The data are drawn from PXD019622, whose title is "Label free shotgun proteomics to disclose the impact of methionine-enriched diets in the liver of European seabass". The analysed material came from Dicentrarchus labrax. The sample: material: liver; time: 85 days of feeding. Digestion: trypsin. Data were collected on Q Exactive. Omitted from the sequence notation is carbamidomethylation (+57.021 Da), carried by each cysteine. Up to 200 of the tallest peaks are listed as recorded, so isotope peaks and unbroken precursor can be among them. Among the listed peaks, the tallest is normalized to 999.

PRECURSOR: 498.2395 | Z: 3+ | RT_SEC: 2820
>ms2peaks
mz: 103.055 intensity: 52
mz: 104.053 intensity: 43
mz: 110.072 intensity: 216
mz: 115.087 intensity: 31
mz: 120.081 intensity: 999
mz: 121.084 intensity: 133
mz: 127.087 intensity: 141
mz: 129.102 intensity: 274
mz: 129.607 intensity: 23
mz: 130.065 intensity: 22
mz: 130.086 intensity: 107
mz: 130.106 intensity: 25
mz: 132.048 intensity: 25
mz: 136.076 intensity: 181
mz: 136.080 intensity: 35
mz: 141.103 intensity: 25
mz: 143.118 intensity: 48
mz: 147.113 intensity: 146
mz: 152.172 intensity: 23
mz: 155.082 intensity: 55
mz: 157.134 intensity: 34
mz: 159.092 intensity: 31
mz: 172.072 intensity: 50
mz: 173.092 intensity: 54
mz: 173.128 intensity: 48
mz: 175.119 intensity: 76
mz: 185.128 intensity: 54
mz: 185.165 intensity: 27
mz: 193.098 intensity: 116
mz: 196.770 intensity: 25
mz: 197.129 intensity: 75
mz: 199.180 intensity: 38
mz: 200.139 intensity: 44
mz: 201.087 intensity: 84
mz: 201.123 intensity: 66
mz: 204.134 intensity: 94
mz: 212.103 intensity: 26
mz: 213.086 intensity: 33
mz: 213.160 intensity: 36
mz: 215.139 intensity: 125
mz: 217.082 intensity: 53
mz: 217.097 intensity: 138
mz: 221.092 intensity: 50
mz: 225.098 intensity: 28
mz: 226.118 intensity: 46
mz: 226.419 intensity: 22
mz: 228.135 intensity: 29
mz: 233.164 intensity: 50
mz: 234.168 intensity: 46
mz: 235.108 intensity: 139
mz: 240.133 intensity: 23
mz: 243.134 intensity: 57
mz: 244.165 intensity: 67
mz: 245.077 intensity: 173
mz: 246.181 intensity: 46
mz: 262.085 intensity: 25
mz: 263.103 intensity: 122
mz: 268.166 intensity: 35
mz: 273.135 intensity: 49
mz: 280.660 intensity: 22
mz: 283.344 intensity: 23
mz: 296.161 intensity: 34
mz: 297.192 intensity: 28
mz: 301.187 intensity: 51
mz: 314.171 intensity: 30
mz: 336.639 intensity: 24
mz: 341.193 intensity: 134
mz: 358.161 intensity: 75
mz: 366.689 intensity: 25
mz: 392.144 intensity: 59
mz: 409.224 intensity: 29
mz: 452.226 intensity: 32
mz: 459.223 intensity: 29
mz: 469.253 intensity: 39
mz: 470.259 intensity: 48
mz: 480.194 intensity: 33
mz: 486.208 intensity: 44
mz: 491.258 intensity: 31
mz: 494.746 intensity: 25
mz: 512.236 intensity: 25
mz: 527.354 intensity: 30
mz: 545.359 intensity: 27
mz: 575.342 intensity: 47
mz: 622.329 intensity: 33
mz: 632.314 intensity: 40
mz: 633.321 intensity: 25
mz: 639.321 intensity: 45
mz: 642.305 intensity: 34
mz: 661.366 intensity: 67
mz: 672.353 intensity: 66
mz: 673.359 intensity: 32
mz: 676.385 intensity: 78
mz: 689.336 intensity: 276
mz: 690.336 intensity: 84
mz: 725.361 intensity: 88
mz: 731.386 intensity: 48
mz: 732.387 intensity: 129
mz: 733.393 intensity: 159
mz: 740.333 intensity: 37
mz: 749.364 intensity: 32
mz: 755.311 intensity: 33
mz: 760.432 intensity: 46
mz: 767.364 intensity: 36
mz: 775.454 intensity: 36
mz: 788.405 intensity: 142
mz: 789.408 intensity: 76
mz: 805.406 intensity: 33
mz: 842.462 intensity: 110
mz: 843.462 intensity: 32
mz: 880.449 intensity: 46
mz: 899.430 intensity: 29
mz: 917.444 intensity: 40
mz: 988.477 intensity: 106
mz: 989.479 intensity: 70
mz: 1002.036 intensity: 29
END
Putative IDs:
* FDEIAEVGYQHGK: confident
Modified residues: none; Elemental formula: C67H97N17O22; Calculated monoisotopic mass: 1491.6994 Da; Precursor mass error: -1.8 ppm; Matched intensity: 57%; Bonds covered: 11 of 12; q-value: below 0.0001; Residues the ladder does not order: F1-D2
Identified fragments:
H immonium: 110.072
F immonium: 120.081
F immonium iso1: 121.084
y1-H2O: 129.102
y1-NH3: 130.086
Y immonium: 136.076
y1: 147.113
int. IA-CO: 157.134
int. AE-CO: 173.092
int. IA: 185.128
int. GY-CO: 193.098
int. AE: 201.087
y2: 204.134
int. EI-CO: 215.139
int. DE-CO: 217.082
int. GY: 221.092
a2: 235.108
int. EI: 243.134
int. DE: 245.077
b2: 263.103
int. EIA-H2O: 296.161
int. EIA: 314.171
y3: 341.193
int. DEI: 358.161
b3: 392.144
y4-NH3: 452.226
y8++: 459.223
y4: 469.253
int. GYQH: 486.208
y9++: 494.746
y5: 632.314
y5 iso1: 633.321
y6: 689.336
y6 iso1: 690.336
y7: 788.405
y7 iso1: 789.408
y8-H2O: 899.430
y8: 917.444
y9: 988.477
y9 iso1: 989.479